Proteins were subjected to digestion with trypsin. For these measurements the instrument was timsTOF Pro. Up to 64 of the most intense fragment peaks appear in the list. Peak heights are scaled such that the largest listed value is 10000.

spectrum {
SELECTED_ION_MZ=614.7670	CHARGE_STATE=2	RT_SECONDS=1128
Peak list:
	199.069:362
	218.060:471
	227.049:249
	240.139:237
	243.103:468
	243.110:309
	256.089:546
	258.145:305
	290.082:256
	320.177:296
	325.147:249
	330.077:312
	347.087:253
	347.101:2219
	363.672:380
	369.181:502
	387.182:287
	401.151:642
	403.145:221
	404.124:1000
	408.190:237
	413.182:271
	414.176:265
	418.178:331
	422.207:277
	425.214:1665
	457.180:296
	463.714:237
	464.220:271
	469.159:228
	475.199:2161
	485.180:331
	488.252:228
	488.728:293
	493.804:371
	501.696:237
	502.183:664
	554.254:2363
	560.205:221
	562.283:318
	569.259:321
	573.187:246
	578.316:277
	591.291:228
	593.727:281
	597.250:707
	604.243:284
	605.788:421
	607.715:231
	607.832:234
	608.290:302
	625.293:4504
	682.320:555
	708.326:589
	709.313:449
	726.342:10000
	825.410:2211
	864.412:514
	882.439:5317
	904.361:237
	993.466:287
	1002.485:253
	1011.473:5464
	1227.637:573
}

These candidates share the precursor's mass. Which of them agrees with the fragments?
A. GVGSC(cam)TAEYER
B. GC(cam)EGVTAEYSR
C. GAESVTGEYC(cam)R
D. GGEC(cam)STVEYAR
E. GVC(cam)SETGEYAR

Candidate B: GC(cam)EGVTAEYSR.

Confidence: 0.99
Peaks accounted for: {"726.342": "y(6)+", "1011.473": "y(9)+", "882.439": "y(8)+", "625.293": "y(5)+", "554.254": "y(4)+", "347.101": "b(3)+", "825.410": "y(7)+", "425.214": "y(3)+", "404.124": "b(4)+", "708.326": "y(6)-H2O+", "864.412": "y(8)-H2O+", "218.060": "b(2)+", "709.313": "y(6)-NH3+", "363.672": "y(6)++", "485.180": "b(5)-H2O+", "258.145": "int GVT", "993.466": "y(9)-H2O+", "604.243": "b(6)+", "290.082": "int C(cam)E", "408.190": "y(3)-NH3+"}